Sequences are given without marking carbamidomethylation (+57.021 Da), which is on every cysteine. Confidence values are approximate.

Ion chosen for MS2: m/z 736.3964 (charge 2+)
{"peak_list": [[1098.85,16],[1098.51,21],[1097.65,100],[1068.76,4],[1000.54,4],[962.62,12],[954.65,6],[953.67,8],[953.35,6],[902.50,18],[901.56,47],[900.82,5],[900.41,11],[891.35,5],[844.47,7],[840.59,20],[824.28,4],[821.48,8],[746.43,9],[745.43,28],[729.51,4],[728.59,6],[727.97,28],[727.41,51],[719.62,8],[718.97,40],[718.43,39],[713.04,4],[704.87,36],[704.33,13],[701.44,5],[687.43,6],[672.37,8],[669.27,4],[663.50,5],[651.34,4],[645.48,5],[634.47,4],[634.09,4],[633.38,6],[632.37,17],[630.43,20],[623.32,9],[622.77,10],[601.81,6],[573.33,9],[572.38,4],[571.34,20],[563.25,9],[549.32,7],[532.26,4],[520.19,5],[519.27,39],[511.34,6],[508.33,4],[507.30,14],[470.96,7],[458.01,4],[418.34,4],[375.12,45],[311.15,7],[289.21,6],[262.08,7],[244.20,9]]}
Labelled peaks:
289.21: y(2)
375.12: b(4)
418.34: y(3)
519.27: y(4)
520.19: y(4) isotope
549.32: y(10)++
571.34: b(6)
572.38: b(6) isotope
622.77: y(11)++
632.37: y(5)
633.38: y(5) isotope
651.34: y(12)++
745.43: y(6)
746.43: y(6) isotope
840.59: b(9)
844.47: y(7)
901.56: y(8)
902.50: y(8) isotope
953.67: b(10)
954.65: b(10) isotope
1000.54: y(9)
1097.65: y(10)
1098.51: y(10) isotope
Match: LGGM[Oxidation]PVGVIITENR, firm
Formula: C63H110N18O20S
Calculated mass: 1470.7864 Da
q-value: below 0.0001

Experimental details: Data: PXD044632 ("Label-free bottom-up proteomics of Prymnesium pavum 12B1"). Sample from Prymnesium parvum. Lyophilized cells lysed in urea/SDS buffer, sonicated, reduced (DTT), alkylated (IAA), trypsin digested; nanoLC C18 (150 mm) 183-min gradient, Orbitrap Fusion positive mode, data-dependent HCD with ion-trap MS2. Conditions of this sample: strain: 12B1; material: lyophilized cell pellet; extract: tryptic peptides (urea/SDS lysate). The proteins were cleaved with trypsin. Fragment spectra were generated by CID and measured on Orbitrap Fusion. Fragment tolerance: 0.5 m/z.